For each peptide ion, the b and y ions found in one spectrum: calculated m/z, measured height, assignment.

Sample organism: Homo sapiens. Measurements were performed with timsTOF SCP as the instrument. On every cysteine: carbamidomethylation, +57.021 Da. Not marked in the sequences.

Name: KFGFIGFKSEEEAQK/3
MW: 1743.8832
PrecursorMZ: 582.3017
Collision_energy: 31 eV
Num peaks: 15
276.171 77 b2
346.208 33 y3
474.735 81 y8++
475.251 52 y4
506.784 81 b9++
576.780 86 y10++
593.345 74 b5
604.294 71 y5
633.322 86 y11++
650.366 74 b6
733.336 61 y6
735.367 100 y13++
797.434 45 b7
820.368 31 y7
1470.726 8 b13

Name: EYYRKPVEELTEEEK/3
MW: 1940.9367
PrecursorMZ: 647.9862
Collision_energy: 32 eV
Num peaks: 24
276.155 100 y2
293.113 32 b2
405.198 36 y3
419.216 11 b6++
456.177 14 b3
468.751 32 b7++
534.241 21 y4
597.793 55 b9++
612.278 37 b4
635.288 48 y5
654.335 69 b10++
740.373 20 b5
743.891 48 y12++
748.372 44 y6
769.380 41 b12++
825.423 79 y13++
833.902 24 b13++
837.425 51 b6
877.415 33 y7
898.423 41 b14++
906.954 38 y14++
936.494 8 b7
1006.458 59 y8
1307.663 21 b10

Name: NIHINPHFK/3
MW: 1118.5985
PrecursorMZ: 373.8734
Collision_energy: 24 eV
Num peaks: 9
294.181 94 y2
365.193 59 b3
431.240 100 y3
446.743 73 y7++
528.293 76 y4
592.320 51 b5
642.336 64 y5
689.373 31 b6
755.420 40 y6

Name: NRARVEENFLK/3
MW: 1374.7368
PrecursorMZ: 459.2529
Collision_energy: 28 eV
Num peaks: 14
260.197 29 y2
342.188 19 b3
363.704 16 b6++
407.265 21 y3
428.225 29 b7++
485.247 50 b8++
521.308 13 y4
553.304 25 y9++
558.781 100 b9++
615.323 24 b10++
650.351 14 y5
855.443 18 b7
969.486 12 b8
1116.554 12 b9

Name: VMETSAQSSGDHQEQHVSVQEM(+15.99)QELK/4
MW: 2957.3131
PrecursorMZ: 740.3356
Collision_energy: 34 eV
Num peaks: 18
231.116 66 b2
360.159 34 b3
510.755 81 y8++
548.238 45 b5
664.333 58 y5
679.786 100 b13++
736.364 79 y12++
793.376 34 y6
834.366 81 b8
864.915 44 y14++
876.866 59 b16++
933.444 53 y15++
969.916 60 b18++
1019.468 64 y17++
1062.984 55 y18++
1106.500 38 y19++
1107.535 40 y9
1221.518 69 b22++